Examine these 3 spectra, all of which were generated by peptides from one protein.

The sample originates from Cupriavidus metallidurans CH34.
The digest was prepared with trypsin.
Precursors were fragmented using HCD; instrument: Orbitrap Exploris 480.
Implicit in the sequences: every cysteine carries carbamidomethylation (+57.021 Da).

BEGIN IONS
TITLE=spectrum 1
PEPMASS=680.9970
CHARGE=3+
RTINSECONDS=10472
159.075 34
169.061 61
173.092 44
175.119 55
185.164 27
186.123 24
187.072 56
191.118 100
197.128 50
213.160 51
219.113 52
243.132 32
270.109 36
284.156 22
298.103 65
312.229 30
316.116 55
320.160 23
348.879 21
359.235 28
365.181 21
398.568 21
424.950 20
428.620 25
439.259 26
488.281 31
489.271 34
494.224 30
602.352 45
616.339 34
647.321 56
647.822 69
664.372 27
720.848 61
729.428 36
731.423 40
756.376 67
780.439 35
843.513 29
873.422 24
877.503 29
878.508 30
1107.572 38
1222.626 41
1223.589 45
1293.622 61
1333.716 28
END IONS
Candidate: EGELTAFADDDFKLDQVK 0.99
Peaks accounted for: y4 (489.271); y5 +L (602.352); y7 +FK (877.503); y7^2 (439.259); y9 +DD (1107.572); y11 +AD (1293.622); y11^2 (647.321); y12^2 +F (720.848); y13^2 +A (756.376); b2 +EG (187.072); b3 +E (316.116); b2-H2O (169.061); b3-H2O (298.103); a2 (159.075); internal TAF (320.160); y11^2 M+1 (647.822); y7 M+1 (878.508)

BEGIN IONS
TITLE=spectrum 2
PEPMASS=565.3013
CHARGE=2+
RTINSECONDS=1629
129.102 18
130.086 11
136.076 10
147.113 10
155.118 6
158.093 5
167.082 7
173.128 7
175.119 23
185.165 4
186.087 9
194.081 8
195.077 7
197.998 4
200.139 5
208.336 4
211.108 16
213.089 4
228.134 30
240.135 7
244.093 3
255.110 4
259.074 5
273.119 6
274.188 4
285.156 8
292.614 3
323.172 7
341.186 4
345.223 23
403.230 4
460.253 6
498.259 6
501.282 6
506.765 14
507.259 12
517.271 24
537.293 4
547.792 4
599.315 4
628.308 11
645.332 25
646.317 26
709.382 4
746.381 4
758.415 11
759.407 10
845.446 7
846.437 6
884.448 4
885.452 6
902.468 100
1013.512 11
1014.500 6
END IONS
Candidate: VQGSIQGDAVR 0.99
Peaks accounted for: y1 +R (175.119); y2 +V (274.188); y3 +A (345.223); y4 +D (460.253); y5 +G (517.271); y6 +Q (645.332); y6^2 (323.172); y7 +I (758.415); y8 +S (845.446); y9 +G (902.468); b2 +VQ (228.134); b3 +G (285.156); y1-NH3 (158.093); y6-NH3 (628.308); y9-H2O (884.448); y9-NH3 (885.452); y10-NH3 (1013.512); y10-H2O^2 (506.765); y10-NH3^2 (507.259); b2-NH3 (211.108); a2 (200.139); internal QG (186.087); internal GDA (244.093); internal QGS-H2O (255.110); internal QGS (273.119)

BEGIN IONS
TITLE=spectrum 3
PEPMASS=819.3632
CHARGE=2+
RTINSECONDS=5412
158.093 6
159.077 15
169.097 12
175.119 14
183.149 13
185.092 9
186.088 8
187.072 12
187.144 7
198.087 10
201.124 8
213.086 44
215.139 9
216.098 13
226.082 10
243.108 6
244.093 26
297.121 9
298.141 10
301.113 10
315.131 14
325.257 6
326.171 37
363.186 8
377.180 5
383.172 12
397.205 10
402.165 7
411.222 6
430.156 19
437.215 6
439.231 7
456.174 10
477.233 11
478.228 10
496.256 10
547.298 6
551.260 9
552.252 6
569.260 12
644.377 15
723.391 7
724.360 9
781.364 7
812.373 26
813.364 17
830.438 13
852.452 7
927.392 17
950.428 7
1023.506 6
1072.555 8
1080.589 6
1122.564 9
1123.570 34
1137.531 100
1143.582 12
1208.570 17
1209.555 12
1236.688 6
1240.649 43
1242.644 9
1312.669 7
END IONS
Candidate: DANEAPLDFNNFRD 0.99
Peaks accounted for: y3 +FRD (437.215); y4 +N (551.260); y6 +FN (812.373); y7 +D (927.392); y9 +PL (1137.531); y9^2 (569.260); y10 +A (1208.570); b2 +DA (187.072); b3 +N (301.113); b4 +E (430.156); a2 (159.077); a4 (402.165); internal ANE-H2O (297.121); internal EAP (298.141); internal ANE (315.131); internal EAPL (411.222)
Another precursor seems to contribute: PDIAPAEIADSPLATR (2+), giving y1 (175.119); b2 (213.086); b3 (326.171); b4 (397.205); y6 (644.377); y8 (830.438); y12 (1240.649)

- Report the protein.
  Nucleotide-binding protein Rmet_2899 (Rmet_2899, Q1LJA4).

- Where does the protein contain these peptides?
  EGELTAFADDDFKLDQVK (43-60), VQGSIQGDAVR (119-129), DANEAPLDFNNFRD (148-161).

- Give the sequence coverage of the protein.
  Residues covered: 43; residues in the protein: 161; coverage: 27%.